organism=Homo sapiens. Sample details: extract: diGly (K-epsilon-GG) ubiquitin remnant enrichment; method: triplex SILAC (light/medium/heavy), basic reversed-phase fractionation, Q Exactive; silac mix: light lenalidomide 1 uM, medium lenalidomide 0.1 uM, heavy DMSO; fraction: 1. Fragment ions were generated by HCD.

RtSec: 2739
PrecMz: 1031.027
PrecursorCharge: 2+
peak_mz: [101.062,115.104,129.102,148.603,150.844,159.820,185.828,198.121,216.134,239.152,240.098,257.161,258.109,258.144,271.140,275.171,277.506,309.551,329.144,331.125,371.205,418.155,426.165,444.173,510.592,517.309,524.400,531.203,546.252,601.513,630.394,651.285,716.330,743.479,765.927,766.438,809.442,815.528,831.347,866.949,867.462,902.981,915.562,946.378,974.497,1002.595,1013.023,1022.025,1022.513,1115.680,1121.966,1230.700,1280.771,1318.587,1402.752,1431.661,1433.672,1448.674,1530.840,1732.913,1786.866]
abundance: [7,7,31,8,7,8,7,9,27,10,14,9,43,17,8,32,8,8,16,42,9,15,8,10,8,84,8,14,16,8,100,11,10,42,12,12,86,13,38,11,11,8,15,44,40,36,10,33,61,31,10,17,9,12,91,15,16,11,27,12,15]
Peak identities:
m/z 517.309: y_4+
m/z 630.394: y_5+ +L
m/z 743.479: y_6+ +I
m/z 915.562: y_8+ +TA
m/z 1002.595: y_9+ +S
m/z 1115.680: y_10+ +L
m/z 1230.700: y_11+ +D
m/z 1402.752: y_13+ +GD
m/z 1530.840: y_14+ +K
m/z 765.927: y_14++
m/z 809.442: y_15++ +S
m/z 1732.913: y_16+ +D
m/z 866.949: y_16++
m/z 974.497: y_19++ +SGA
m/z 258.109: b_3+ +[Acetyl]-ASG
m/z 329.144: b_4+ +A
m/z 444.173: b_5+ +D
m/z 531.203: b_6+ +S
m/z 716.330: b_8+ +KG
m/z 831.347: b_9+ +D
m/z 946.378: b_10+ +D
m/z 1318.587: b_14+
m/z 1431.661: b_15+ +I
m/z 371.205: y_3-H2O+
m/z 240.098: b_3-H2O+
m/z 426.165: b_5-H2O+
m/z 651.285: b_14-NH3++
m/z 1022.025: prec-H2O++
m/z 1022.513: prec-NH3++
m/z 216.134: internal-SK
m/z 257.161: internal-KQ
m/z 331.125: internal-SGAD
Likeliest peptide: [Acetyl]-ASGADSKGDDLSTAILKQKN
P(correct): 99%
Matched intensity: 75%
Backbone bonds with an ion: 14 of 19
Protein match: Transitional endoplasmic reticulum ATPase (VCP, P55072)
Position in protein: 2-21
Observed mass: 2060.039 Da